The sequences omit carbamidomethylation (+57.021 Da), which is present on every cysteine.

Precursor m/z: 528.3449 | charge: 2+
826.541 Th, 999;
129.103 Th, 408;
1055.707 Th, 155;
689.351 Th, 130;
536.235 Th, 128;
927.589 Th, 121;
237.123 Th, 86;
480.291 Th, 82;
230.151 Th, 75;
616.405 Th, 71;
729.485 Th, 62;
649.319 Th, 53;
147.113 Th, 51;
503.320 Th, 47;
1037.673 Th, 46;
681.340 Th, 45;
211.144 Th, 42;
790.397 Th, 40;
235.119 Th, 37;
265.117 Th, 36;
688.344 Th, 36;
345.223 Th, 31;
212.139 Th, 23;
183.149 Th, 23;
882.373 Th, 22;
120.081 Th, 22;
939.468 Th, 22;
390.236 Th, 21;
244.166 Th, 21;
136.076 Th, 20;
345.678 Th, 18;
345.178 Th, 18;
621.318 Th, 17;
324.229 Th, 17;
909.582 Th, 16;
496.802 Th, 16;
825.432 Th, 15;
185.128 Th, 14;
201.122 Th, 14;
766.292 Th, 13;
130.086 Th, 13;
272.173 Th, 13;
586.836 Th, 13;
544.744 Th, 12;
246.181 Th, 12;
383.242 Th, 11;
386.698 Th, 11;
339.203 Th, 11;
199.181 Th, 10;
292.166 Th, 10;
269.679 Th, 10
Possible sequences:
  KTPLLLGSVK | 99%
Mods: none
Calculated mass: 1054.6750 Da
Explained intensity: 62%
Protein: Fatty acid synthase (LOC113498344, A0A7E5W0P0)
Protein positions: 329-338
Taxon: Trichoplusia ni
Order not shown by the fragments: G7-S8
Matched peaks: y1-H2O (129.103) | y1-NH3 (130.086) | y1 (147.113) | PL-CO internal (183.149) | PL internal (211.144) | b2-H2O (212.139) | b2 (230.151) | y2 (246.181) | PLL internal (324.229) | y4 (390.236) | y5 (503.320) | y6 (616.405) | y7 (729.485) | y8 (826.541) | b9 (909.582) | y9 (927.589)

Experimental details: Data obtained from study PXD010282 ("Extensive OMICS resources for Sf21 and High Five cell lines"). The study's record names Spodoptera frugiperda and Trichoplusia ni. The proteins had been digested by trypsin. Peaks come from MaxQuant's processed lists, in which most multiply charged fragments are given as 1+.